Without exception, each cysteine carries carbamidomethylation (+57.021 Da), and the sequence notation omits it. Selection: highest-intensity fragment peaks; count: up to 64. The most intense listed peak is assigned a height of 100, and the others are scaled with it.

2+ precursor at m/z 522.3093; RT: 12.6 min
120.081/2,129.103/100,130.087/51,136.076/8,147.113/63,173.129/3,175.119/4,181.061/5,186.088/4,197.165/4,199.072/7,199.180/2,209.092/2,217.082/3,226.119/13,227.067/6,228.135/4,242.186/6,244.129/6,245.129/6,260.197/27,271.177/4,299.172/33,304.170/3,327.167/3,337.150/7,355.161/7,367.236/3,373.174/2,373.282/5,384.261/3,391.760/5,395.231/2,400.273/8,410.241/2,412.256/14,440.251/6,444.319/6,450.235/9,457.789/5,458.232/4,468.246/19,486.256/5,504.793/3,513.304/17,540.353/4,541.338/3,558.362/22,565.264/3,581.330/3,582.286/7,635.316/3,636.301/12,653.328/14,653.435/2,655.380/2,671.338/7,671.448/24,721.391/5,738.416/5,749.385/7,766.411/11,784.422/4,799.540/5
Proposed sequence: EDKINALIK, 0.99
PTMs: none
Monoisotopic mass: 1042.6023 Da
Cleavages seen: 8 of 8
Protein match: Large ribosomal subunit protein P1 (RPLP1, P05386)
Observed mass: 1042.604 Da
Stretches of unproven order: none
Assigned peaks: 129.103 [y1-H2O] | 147.113 [y1] | 130.087 [y1-NH3] | 299.172 [int(INA)] | 260.197 [y2] | 671.448 [y6] | 558.362 [y5] | 468.246 [b4-H2O] | 513.304 [p-H2O^2] | 653.328 [b6-H2O] | 412.256 [int(INAL)] | 766.411 [b7-H2O] | 400.273 [y7^2] | 355.161 [b3-H2O] | 671.338 [b6] | 582.286 [b5-H2O] | 244.129 [int(DK)] | 242.186 [y2-H2O] | 440.251 [b8-H2O^2] | 227.067 [b2-H2O] | 444.319 [y4] | 457.789 [y8^2] | 373.282 [y3] | 799.540 [y7] | 486.256 [b4] | 391.760 [y7-NH3^2] | 784.422 [b7] | 186.088 [int(NA)] | 228.135 [int(IN)] | 541.338 [y5-NH3] | 217.082 [a2] | 327.167 [b6-H2O^2] | 373.174 [b3]

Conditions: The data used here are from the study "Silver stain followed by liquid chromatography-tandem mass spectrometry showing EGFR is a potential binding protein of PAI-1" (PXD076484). The material is from Homo sapiens. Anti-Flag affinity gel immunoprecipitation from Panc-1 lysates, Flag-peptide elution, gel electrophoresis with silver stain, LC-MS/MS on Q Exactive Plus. Experimental condition: strain: Panc-1; material: pancreatic ductal adenocarcinoma cells; treatment: pull-down with bait Flag-PAI-1; extract: anti-Flag immunoprecipitate. Peptides were generated by digestion with trypsin. How were the spectra acquired? On Q Exactive Plus, using HCD.